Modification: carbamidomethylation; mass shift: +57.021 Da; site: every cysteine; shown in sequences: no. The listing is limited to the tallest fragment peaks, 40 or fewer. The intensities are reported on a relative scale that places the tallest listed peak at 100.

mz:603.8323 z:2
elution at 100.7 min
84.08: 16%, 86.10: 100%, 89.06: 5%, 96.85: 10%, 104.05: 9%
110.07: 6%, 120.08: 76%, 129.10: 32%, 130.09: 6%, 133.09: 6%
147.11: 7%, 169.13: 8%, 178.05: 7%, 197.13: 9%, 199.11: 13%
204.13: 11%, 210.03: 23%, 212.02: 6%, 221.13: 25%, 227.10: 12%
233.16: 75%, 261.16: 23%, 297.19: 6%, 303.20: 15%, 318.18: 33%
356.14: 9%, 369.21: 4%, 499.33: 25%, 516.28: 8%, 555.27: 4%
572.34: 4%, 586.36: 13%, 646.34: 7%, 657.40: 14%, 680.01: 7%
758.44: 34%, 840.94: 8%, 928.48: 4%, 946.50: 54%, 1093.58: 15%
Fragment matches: 84.08 imm(K-NH3) | 86.10 imm(L/I) | 104.05 imm(M) | 120.08 imm(F) | 129.10 y1-H2O | 130.09 y1-NH3 | 147.11 y1 | 169.13 internal PV-CO | 197.13 internal PV | 204.13 y2 | 233.16 a2 | 261.16 b2 | 303.20 y3 | 318.18 b3 | 499.33 y5 | 586.36 y6 | 657.40 y7 | 758.44 y8 | 928.48 y10-H2O | 946.50 y10 | 1093.58 y11
Proposed peptide: IFGMTASPVVGK [high]
Elemental formula: C55H91N13O15S; Monoisotopic mass: 1205.6478 Da; Mass error: +1.8 ppm; Matched intensity: 77%; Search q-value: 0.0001; Precursor neutral mass: 1205.650 Da; Residues the ladder does not order: P8-V9

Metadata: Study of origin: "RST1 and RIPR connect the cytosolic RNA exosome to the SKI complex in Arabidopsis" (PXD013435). The sample was taken from Arabidopsis thaliana. Sample details: strain: Col-0; material: flower buds. Digested with trypsin. Recorded on Q Exactive.